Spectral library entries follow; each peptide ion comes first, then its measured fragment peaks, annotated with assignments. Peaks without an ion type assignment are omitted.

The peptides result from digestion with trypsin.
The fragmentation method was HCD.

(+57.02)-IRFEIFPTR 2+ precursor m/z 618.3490
<pre>
86.096 : 1.000 = immonium L/I
102.055 : 0.079 = immonium E
112.087 : 0.066 = immonium R-NH3
120.080 : 0.600 = immonium F
143.117 : 0.673 = a(1)
158.092 : 0.103 = y(1)-NH3
171.112 : 0.067 = b(1)
175.118 : 0.452 = y(1)
199.107 : 0.066 = internal PT
310.186 : 0.118 = b(2)-NH3
356.191 : 0.136 = y(3)-NH3
373.218 : 0.107 = y(3)
520.286 : 0.096 = y(4)
575.330 : 0.064 = a(4)
586.295 : 0.077 = b(4)-NH3
603.323 : 0.169 = b(4)
633.372 : 0.149 = y(5)
716.408 : 0.130 = b(5)
762.415 : 0.073 = y(6)
835.479 : 0.091 = a(6)
863.474 : 0.194 = b(6)
909.480 : 0.215 = y(7)
1048.549 : 0.054 = y(8)-NH3
</pre>
Est. probability: 85%

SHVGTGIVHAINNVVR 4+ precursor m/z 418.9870
<pre>
158.092 : 0.103 = y(1)-NH3
175.118 : 0.533 = y(1)
209.103 : 0.096 = internal HA
209.139 : 0.040 = internal HV-CO
225.097 : 0.642 = b(2)
237.134 : 0.129 = internal HV
257.160 : 0.112 = y(2)-NH3
274.186 : 1.000 = y(2)
306.155 : 0.064 = b(3)-H2O
308.171 : 0.087 = internal VHA
324.165 : 0.205 = b(3)
356.229 : 0.072 = y(3)-NH3
371.228 : 0.043 = internal TGIV
373.256 : 0.084 = y(3)
436.231 : 0.049 = internal HAIN
444.737 : 0.210 = b(9) 2+
453.252 : 0.057 = y(8)-NH3 2+
480.256 : 0.125 = b(10) 2+
521.242 : 0.057 = b(6)-H2O
539.252 : 0.072 = b(6)
584.310 : 0.048 = y(5)-NH3
652.337 : 0.051 = b(7)
751.407 : 0.154 = b(8)
768.437 : 0.094 = y(7)-NH3
</pre>
Est. probability: 99%